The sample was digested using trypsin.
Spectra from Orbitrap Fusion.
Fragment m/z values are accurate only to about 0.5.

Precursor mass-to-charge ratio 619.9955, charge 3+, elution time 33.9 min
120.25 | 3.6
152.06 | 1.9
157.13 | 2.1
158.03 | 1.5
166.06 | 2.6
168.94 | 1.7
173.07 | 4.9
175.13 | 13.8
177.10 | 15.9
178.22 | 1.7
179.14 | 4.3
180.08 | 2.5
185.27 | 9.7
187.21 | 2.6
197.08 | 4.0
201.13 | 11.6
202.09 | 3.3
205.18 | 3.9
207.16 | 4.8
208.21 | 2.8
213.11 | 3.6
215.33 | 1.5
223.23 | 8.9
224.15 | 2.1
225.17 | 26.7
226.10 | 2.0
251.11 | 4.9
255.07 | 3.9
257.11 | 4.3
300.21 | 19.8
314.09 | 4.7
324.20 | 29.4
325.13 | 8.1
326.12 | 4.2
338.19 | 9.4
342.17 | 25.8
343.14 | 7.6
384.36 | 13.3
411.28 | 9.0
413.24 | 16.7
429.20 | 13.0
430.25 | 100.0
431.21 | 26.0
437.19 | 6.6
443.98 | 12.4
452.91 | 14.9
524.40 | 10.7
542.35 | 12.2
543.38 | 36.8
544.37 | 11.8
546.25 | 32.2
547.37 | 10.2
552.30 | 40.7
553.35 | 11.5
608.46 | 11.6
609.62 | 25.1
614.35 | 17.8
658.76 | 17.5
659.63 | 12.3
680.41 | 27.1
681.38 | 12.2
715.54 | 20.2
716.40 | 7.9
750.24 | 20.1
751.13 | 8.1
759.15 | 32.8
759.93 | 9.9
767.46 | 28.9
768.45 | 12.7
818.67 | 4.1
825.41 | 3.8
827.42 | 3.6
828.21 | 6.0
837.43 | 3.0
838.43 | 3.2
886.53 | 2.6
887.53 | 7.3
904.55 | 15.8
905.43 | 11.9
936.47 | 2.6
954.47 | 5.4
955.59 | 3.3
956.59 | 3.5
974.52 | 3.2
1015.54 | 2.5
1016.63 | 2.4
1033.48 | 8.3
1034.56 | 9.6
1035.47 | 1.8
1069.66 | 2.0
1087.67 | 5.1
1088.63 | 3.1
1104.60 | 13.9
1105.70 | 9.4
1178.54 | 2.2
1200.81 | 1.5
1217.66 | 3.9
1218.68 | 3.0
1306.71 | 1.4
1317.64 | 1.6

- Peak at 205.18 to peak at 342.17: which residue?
  The gap is 136.99, which matches histidine (H), residue mass 137.06.

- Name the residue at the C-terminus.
  Arginine (R).

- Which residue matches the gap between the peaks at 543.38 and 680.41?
  Peak-to-peak difference 137.03; matches histidine (H), residue mass 137.06.

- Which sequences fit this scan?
  GFHSLVIAEHSHIPASR
Conf.: secure

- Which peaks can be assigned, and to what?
  120.25	imm(F)
157.13	y1-H2O
175.13	y1
177.10	a2
205.18	b2
314.09	a3
324.20	b3-H2O
342.17	b3
384.36	y7++
411.28	b4-H2O
413.24	b8++ or y4-NH3
429.20	b4
430.25	y4
431.21	y4 M+1
443.98	y8-H2O++
452.91	y8++
542.35	b5
543.38	y5
544.37	y5 M+1
546.25	b10++
552.30	y15+++
609.62	y11++
614.35	parent-H2O+++
658.76	y12++ or b12++
680.41	y6
681.38	y6 M+1
715.54	y13++
759.15	y14++
767.46	y7
768.45	y7 M+1
825.41	b8
827.42	y15++
886.53	y8-H2O
904.55	y8
936.47	b9-H2O
954.47	b9
955.59	b9 M+1
1015.54	y9-H2O
1033.48	y9
1104.60	y10
1105.70	y10 M+1
1178.54	b11
1217.66	y11
1218.68	y11 M+1

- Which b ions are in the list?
  b2, b3, b4, b5, b8, b9, b10 and b11.